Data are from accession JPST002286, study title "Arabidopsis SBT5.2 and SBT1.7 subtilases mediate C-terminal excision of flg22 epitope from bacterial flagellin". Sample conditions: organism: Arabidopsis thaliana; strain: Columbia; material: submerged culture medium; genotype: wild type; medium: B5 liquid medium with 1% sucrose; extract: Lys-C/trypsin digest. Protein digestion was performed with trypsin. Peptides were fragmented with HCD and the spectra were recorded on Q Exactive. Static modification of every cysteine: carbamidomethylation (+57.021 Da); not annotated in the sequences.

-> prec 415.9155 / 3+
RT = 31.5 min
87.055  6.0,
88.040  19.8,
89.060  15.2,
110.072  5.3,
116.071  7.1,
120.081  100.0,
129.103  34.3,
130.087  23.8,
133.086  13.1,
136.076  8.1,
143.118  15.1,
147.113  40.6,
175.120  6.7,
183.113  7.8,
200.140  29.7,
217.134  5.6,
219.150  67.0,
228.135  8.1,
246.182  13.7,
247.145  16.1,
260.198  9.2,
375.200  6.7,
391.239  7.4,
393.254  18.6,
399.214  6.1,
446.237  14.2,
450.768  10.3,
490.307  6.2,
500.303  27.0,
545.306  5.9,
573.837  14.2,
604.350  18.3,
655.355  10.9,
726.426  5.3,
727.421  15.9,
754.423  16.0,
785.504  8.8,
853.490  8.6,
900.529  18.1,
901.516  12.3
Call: VFVDGNRIVVK [0.99]
Mods: none; Monoisotopic mass: 1244.7241 Da; Cleavages seen: 6 of 10; Protein: Protease inhibitor (At2g38870, Q9ZV18); Position in protein: 55-65; Residues whose order the peaks leave open: G5-V9
Fragment assignments:
87.055  6.0 imm(N),
88.040  19.8 imm(D),
89.060  15.2 ?,
110.072  5.3 ?,
116.071  7.1 ?,
120.081  100.0 imm(F),
129.103  34.3 y1-H2O,
130.087  23.8 y1-NH3,
133.086  13.1 ?,
136.076  8.1 ?,
143.118  15.1 ?,
147.113  40.6 y1,
175.120  6.7 ?,
183.113  7.8 ?,
200.140  29.7 ?,
217.134  5.6 ?,
219.150  67.0 a2,
228.135  8.1 ?,
246.182  13.7 y2,
247.145  16.1 b2,
260.198  9.2 ?,
375.200  6.7 ?,
391.239  7.4 ?,
393.254  18.6 y7 2+,
399.214  6.1 ?,
446.237  14.2 ?,
450.768  10.3 y8 2+,
490.307  6.2 ?,
500.303  27.0 y9 2+,
545.306  5.9 ?,
573.837  14.2 y10 2+,
604.350  18.3 ?,
655.355  10.9 ?,
726.426  5.3 ?,
727.421  15.9 ?,
754.423  16.0 ?,
785.504  8.8 y7,
853.490  8.6 ?,
900.529  18.1 y8,
901.516  12.3 ?